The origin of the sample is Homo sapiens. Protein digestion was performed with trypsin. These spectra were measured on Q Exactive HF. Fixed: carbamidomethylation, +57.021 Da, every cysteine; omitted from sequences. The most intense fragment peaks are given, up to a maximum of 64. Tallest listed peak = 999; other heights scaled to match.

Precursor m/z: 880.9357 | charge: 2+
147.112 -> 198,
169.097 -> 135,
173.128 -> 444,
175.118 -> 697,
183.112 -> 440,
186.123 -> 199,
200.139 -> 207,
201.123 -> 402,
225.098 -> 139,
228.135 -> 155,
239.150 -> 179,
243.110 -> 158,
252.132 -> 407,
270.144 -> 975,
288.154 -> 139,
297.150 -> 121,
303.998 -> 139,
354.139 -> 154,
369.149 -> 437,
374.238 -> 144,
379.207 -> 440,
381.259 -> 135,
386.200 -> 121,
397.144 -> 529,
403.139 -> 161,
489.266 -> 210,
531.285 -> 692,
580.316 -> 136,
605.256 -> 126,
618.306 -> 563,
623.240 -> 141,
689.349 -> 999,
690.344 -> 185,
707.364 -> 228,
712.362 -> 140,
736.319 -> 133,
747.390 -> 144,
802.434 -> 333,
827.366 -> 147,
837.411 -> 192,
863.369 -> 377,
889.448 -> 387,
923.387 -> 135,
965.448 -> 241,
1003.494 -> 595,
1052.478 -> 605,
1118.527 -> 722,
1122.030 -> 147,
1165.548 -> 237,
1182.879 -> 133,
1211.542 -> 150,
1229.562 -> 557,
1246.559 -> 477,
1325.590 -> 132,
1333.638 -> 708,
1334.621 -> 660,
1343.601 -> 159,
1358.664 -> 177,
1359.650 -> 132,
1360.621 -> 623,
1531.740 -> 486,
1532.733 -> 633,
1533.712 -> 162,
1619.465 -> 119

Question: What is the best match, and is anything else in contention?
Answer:
- LSSLNQDNSLAEDNLK	0.99

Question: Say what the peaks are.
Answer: y1 at 147.112, y3 at 374.238, y4 at 489.266, y5 at 618.306, y6 at 689.349, y7 at 802.434, y8 at 889.448, y9 at 1003.494, y10 at 1118.527, y12 at 1360.621, b2 at 201.123, b3 at 288.154, y11-NH3 at 1229.562, y12-NH3 at 1343.601, b2-H2O at 183.112, b3-H2O at 270.144, a2 at 173.128, internal NSLA at 386.200

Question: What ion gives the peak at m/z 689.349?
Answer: The identity of the m/z 689.349 peak is y6: the last 6 residues (AEDNLK), charge 1+.

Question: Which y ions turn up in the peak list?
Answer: y1, y3, y4, y5, y6, y7, y8, y9, y10 and y12.